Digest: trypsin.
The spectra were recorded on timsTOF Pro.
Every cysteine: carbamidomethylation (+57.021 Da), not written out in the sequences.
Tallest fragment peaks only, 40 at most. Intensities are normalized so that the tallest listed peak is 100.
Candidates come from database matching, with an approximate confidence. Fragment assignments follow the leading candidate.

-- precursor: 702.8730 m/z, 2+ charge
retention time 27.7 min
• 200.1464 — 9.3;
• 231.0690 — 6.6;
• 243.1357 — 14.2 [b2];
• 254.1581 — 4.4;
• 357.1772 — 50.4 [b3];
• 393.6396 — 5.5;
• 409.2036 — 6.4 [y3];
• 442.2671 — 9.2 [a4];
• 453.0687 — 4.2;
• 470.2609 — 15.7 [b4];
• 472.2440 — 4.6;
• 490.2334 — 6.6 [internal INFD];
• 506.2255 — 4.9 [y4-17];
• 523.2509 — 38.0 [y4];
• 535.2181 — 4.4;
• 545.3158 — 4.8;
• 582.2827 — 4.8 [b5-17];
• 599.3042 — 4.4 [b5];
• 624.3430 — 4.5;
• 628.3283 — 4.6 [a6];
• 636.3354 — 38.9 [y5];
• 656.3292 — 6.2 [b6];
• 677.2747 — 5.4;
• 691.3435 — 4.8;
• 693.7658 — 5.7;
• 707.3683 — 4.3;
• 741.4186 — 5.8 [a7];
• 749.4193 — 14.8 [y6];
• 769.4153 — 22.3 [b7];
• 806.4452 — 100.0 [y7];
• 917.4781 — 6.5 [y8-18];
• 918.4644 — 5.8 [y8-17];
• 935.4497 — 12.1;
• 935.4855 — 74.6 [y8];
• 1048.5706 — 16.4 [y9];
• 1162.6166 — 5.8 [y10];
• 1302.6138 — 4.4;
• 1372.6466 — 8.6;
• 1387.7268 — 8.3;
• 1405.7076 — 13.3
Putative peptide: IENIEGIINFDK
Match probability: 99%
Molecular formula: C63H101N15O21
Matched intensity: 80%
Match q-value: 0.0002
Source protein: Pyruvate kinase (PBANKA_1125600, A0A509AKT1)
Protein positions: 256-267
Precursor neutral mass: 1403.731 Da